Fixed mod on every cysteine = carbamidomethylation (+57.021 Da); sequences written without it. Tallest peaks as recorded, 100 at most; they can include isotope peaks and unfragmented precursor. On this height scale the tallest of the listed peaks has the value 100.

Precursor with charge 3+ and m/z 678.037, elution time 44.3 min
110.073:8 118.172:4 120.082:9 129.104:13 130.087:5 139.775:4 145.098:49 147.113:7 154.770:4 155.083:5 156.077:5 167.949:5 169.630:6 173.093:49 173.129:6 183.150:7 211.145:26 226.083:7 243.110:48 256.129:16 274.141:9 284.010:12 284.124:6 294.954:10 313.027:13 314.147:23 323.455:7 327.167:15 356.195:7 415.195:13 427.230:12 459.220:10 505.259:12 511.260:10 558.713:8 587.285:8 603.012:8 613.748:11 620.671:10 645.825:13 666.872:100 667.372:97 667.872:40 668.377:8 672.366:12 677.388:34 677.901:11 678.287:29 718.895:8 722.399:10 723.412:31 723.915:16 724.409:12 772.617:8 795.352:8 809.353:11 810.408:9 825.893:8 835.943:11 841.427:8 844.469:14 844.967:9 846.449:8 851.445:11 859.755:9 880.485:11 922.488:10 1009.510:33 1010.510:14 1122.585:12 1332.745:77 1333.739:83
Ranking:
#1 TATANQIPIISAEHLTSHK (99%)
PTMs: none
Elemental formula: C88H146N26O29
Source protein: Muscleblind-like protein 1 (MBNL1, Q9NR56)
Location: 365-383
Measured neutral mass: 2031.089 Da
Residues the ladder does not order: T1-A2, P8-I9, H14-H18
Marked peaks:
mz,ion
147.113,y1 +K
722.399,y6
851.445,y7 +E
922.488,y8 +A
1009.510,y9 +S
505.259,y9^2
1122.585,y10 +I
1332.745,y12 +PI
666.872,y12^2
723.412,y13^2 +I
844.469,y15^2 +NQ
620.671,y17^3 +TA
173.093,b2 +TA
274.141,b3 +T
459.220,b5 +AN
587.285,b6 +Q
129.104,y1-H2O
130.087,y1-NH3
835.943,y15-NH3^2
155.083,b2-H2O
256.129,b3-H2O
327.167,b4-H2O
145.098,a2
672.366,precursor-NH3^3
183.150,internal IP-CO
211.145,internal IP
243.110,internal NQ
314.147,internal ANQ
356.195,internal NQI
415.195,internal TANQ
427.230,internal ANQI
110.073,imm H
667.372,y12^2 isotope
667.872,y12^2 2nd isotope
668.377,y12^2 3rd isotope
723.915,y13^2 isotope
844.967,y15^2 isotope
1010.510,y9 isotope
1333.739,y12 isotope

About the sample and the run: Sample: Homo sapiens. Fragmentation type: HCD.